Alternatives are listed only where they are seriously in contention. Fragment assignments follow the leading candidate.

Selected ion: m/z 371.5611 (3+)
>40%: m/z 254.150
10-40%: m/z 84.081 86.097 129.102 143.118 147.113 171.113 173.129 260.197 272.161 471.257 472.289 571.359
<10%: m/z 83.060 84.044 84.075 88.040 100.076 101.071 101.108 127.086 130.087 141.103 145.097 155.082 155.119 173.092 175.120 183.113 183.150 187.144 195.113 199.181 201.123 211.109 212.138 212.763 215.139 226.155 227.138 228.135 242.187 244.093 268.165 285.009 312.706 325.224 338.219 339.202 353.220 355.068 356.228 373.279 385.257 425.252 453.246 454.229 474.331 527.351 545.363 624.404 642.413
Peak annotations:
84.081,imm. K-NH3
129.102,y1-H2O+
471.257,b4+
260.197,y2+
147.113,y1+
86.097,imm. L/I
474.331,y4+
187.144,y3++
130.087,y1-NH3+
356.228,b3+
88.040,imm. D
527.351,y5-H2O+
454.229,b4-NH3+
624.404,y6-H2O+
373.279,y3+
338.219,b3-H2O+
453.246,b4-H2O+
312.706,y6-H2O++
101.071,imm. Q
101.108,a1+
84.044,imm. Q-NH3
545.363,y5+
339.202,b3-NH3+
642.413,y6+
242.187,y2-H2O+
Hits: {"KVQDPATLLK": 0.99}
Chemical formula: C50H89N13O15
Calculated monoisotopic mass: 1111.6601 Da
Precursor error: +1.2 ppm
Explained intensity: 38%
Bond coverage: 7 of 9
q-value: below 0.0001
Residues the ladder does not order: K1-Q3

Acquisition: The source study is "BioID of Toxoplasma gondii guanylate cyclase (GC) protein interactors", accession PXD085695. Organism: Toxoplasma gondii RH. Recorded for this sample: strain: RH; material: tachyzoites (purified from human foreskin fibroblasts); treatment: biotin 160 µM; time: 18 h; medium: D10 medium on human foreskin fibroblasts; extract: streptavidin pull-down of biotinylated proteins, on-bead trypsin digest. Proteins were digested with trypsin. Instrument of acquisition: Q Exactive.